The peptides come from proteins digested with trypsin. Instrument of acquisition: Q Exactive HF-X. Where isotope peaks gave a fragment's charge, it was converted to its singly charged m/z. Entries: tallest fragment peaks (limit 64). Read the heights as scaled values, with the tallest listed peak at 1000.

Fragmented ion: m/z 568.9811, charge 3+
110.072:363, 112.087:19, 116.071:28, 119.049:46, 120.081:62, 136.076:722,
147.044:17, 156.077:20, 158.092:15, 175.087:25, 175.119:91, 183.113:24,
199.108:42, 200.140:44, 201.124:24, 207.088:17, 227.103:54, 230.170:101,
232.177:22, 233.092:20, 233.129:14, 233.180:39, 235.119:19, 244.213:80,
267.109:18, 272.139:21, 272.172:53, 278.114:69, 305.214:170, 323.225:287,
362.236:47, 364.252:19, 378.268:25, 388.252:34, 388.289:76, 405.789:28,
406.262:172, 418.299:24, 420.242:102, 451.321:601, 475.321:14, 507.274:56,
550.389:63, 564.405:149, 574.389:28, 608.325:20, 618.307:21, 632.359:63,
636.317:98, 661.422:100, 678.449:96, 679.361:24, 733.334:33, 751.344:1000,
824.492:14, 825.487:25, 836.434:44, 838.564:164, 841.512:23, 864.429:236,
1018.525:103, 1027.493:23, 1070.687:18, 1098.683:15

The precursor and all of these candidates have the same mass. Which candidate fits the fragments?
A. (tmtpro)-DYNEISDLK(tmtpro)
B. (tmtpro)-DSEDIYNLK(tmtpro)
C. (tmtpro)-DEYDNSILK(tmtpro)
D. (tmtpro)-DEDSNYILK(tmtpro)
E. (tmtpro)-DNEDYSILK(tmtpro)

B = (tmtpro)-DSEDIYNLK(tmtpro). The matched b and y ions number 3 for A, 10 for B, 3 for C, 4 for D and 3 for E.

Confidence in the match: 99%
Annotation: immonium Y 136.08; internal YN 278.11; cleaved tag 305.21; b1+ 420.24; y1+ 451.32; b2+ 507.27; y2+ 564.41; a3+ 608.33; b3-H2O+ 618.31; b3+ 636.32; y3-NH3+ 661.42; y3+ 678.45; b4-H2O+ 733.33; b4+ 751.34; y4-NH3+ 824.49; a5+ 836.43; y4+ 841.51; b5+ 864.43; b6+ 1027.49